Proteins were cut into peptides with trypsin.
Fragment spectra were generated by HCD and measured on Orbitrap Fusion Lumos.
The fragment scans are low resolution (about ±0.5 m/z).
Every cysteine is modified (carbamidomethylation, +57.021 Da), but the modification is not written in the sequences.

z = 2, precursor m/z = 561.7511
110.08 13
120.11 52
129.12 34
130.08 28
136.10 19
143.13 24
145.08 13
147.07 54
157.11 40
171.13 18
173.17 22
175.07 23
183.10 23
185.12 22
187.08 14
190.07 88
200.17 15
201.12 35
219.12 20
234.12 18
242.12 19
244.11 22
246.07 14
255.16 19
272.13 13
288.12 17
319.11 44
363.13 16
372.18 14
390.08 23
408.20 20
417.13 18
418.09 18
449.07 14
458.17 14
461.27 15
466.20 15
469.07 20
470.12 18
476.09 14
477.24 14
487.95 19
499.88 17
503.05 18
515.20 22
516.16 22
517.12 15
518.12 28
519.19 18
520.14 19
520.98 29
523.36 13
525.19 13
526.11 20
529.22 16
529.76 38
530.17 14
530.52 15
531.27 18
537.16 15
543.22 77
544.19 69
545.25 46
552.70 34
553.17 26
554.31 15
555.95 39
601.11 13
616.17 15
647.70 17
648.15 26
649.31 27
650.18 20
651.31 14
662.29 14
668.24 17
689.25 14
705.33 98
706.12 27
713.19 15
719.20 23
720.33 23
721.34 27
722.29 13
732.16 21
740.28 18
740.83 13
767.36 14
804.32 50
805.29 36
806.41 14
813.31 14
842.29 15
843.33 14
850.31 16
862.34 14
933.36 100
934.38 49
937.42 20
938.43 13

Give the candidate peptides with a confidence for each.
[Acetyl]-M[Oxidation]EVCQELR
Reliability: 99%

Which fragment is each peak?
175.07 (y1), 288.12 (y2), 417.13 (y3), 545.25 (y4), 705.33 (y5), 804.32 (y6), 933.36 (y7), 190.07 (b1), 319.11 (b2), 418.09 (b3), 157.11 (y1-H2O), 390.08 (a3), 552.70 (prec-H2O++), 934.38 (y7 isotope)

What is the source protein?
Chromosome alignment-maintaining phosphoprotein 1 (Champ1, Q8K327), residues 1 to 8.

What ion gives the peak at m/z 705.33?
The signal at m/z 705.33 is annotated y5: the last 5 residues (CQELR), charge 1+.